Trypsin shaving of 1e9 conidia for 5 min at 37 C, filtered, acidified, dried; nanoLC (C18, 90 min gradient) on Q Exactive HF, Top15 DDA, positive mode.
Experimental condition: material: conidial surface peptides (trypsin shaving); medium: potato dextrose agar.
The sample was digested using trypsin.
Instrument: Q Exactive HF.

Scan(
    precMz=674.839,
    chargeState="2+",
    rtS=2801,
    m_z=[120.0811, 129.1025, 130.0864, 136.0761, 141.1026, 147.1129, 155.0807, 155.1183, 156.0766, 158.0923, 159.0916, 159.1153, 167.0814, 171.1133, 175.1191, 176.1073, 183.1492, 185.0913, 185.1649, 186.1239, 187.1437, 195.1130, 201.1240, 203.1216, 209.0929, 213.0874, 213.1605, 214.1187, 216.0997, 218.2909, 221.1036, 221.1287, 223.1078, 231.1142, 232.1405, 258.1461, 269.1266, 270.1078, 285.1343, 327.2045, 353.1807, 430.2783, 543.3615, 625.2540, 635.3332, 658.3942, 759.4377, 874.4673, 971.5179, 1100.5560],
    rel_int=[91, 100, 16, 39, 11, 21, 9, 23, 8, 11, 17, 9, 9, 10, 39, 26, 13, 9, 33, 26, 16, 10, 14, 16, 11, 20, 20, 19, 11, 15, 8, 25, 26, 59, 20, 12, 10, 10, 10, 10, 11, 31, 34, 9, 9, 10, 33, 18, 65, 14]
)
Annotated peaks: 175.1191 = y1 +R; 232.1405 = y2 +G; 430.2783 = y4 +VV; 543.3615 = y5 +I; 658.3942 = y6 +D; 759.4377 = y7 +T; 874.4673 = y8 +D; 971.5179 = y9 +P; 1100.5560 = y10 +E; 158.0923 = y1-NH3; 231.1142 = b2-H2O; 221.1287 = a2; 185.0913 = PD-CO internal; 185.1649 = IV-CO internal; 213.0874 = PD internal; 213.1605 = IV internal; 120.0811 = immonium F
Peptide: FTEPDTDIVVGR (confident)
Bond coverage: 9 of 11
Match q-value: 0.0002
Precursor neutral mass: 1347.663 Da
Order not shown by the fragments: F1-T2